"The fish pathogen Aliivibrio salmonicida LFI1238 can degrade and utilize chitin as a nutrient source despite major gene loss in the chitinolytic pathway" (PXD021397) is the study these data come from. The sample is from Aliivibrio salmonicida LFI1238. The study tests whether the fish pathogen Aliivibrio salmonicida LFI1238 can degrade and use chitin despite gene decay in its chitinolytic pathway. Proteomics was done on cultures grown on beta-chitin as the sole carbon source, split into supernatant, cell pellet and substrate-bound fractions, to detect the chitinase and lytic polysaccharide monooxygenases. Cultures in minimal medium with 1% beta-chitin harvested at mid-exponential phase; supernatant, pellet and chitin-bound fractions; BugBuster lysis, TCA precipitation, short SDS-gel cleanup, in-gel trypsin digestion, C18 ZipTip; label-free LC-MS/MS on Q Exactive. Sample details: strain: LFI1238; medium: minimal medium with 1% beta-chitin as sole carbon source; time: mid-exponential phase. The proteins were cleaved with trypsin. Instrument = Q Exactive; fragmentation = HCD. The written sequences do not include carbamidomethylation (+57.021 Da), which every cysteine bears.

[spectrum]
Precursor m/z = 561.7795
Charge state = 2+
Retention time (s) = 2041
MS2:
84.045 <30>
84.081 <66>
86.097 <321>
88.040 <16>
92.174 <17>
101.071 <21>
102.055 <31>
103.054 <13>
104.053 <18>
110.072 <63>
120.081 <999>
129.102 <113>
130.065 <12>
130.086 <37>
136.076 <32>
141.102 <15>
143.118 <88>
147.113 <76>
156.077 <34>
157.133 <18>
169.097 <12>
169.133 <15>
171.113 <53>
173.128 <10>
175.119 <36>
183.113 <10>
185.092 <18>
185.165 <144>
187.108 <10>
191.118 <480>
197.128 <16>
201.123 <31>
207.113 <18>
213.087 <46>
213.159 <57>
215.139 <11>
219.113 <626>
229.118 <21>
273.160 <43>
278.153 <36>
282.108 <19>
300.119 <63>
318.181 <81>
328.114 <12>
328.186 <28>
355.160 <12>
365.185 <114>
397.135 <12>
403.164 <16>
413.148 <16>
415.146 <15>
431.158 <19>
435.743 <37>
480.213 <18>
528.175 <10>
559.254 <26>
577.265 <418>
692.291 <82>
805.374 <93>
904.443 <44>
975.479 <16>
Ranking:
#1 FAVLDPDSMK: 99%
PTMs: none; Chemical formula: C50H79N11O16S; Calculated monoisotopic mass: 1121.5427 Da; Mass error: +1.6 ppm; Backbone bonds with an ion: 9 of 9; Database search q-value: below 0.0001; Source protein: Iron-containing alcohol dehydrogenase (VSAL_I1094, B6EJ51); Position in protein: 168-177; Neutral mass: 1121.544 Da; Order not shown by the fragments: none
Fragment annotation: 84.081 -> imm(K-NH3); 86.097 -> imm(L/I); 88.040 -> imm(D); 104.053 -> imm(M); 120.081 -> imm(F); 129.102 -> y1-H2O; 130.086 -> y1-NH3; 143.118 -> int(AV-CO); 147.113 -> y1; 171.113 -> int(AV); 185.092 -> int(DP-CO); 185.165 -> int(VL-CO); 191.118 -> a2; 201.123 -> int(LD-CO); 213.087 -> int(DP); 213.159 -> int(VL); 219.113 -> b2; 229.118 -> int(LD); 278.153 -> y2; 282.108 -> int(PDS-H2O); 300.119 -> int(PDS); 318.181 -> b3; 328.114 -> int(DPD); 328.186 -> int(VLD); 365.185 -> y3; 415.146 -> int(DPDS); 431.158 -> int(PDSM); 480.213 -> y4; 559.254 -> y5-H2O; 577.265 -> y5; 692.291 -> y6; 805.374 -> y7; 904.443 -> y8; 975.479 -> y9